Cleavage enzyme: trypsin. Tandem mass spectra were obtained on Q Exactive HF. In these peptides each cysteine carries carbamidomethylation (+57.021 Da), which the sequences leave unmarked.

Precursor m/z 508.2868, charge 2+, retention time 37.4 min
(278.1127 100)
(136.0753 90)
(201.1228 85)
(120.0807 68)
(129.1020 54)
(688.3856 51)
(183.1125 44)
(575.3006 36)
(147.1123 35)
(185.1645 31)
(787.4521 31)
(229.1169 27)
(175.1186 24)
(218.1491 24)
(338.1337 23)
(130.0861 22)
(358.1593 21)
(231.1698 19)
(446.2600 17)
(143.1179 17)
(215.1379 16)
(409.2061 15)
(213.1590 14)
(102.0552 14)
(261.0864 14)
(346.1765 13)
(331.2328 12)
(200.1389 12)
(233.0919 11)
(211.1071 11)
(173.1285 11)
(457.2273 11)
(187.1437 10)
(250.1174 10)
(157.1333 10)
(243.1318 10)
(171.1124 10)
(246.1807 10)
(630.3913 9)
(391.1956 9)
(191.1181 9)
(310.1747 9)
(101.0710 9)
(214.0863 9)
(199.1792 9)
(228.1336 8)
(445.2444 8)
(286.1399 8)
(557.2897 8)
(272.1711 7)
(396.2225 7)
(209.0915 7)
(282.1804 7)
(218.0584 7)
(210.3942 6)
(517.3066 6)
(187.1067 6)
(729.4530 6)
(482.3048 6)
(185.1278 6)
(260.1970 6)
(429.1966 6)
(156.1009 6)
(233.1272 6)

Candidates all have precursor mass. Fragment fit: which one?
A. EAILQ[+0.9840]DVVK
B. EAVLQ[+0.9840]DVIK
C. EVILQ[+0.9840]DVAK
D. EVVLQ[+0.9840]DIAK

D, sequence EVVLQ[+0.9840]DIAK.

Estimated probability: 0.99
Explained peaks: 201.1228 [a2], 129.1020 [y1-18], 688.3856 [y6], 575.3006 [y5], 147.1123 [y1], 787.4521 [y7], 229.1169 [b2], 218.1491 [y2], 130.0861 [y1-17], 358.1593 [int LQ[+0.9840]D], 446.2600 [y4], 102.0552 [a1], 331.2328 [y3], 200.1389 [y2-18], 211.1071 [b2-18], 457.2273 [int VLQ[+0.9840]D], 310.1747 [b3-18], 557.2897 [y5-18], 429.1966 [int Q[+0.9840]DIA]